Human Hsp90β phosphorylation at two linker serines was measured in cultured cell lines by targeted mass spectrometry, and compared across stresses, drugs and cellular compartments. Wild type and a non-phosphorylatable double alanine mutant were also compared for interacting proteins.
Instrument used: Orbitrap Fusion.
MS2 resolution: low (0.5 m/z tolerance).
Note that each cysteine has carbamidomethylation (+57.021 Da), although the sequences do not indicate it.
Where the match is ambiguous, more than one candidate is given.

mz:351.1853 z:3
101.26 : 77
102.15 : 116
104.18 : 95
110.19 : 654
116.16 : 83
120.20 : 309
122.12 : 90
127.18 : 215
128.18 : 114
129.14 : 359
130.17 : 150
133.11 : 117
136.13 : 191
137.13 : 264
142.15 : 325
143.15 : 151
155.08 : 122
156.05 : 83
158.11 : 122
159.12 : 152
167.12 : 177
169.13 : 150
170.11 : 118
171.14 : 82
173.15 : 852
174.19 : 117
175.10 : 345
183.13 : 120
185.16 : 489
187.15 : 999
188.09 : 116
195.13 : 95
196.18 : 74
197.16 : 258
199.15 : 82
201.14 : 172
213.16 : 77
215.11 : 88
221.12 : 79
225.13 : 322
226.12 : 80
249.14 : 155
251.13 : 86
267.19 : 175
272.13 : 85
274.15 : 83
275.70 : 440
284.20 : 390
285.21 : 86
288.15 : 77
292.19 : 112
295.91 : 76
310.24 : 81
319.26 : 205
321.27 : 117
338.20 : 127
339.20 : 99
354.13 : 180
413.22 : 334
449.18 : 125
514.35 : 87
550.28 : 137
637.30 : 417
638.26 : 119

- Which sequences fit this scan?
  DVSLSHEVR(+10) [very strong, 99%]

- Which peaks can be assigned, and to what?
    110.19 Imm-H
  167.12 y1-H2O
  185.16 y1
  187.15 a2
  213.16 y5+++
  215.11 b2
  275.70 y4++
  284.20 y2
  319.26 y5++
  413.22 y3
  550.28 y4
  637.30 y5
  638.26 y5 isotope

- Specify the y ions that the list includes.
  y1, y2, y3, y4 and y5.

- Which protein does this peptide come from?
  5-taurinomethyluridine-[tRNA] synthase subunit MTO1, mitochondrial (MTO1, Q9Y2Z2), residues 646 to 654.

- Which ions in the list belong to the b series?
  b2.

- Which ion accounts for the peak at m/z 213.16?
  The annotation at m/z 213.16 is y5+++, which stands for the last 5 residues (SHEVR), charge 3+.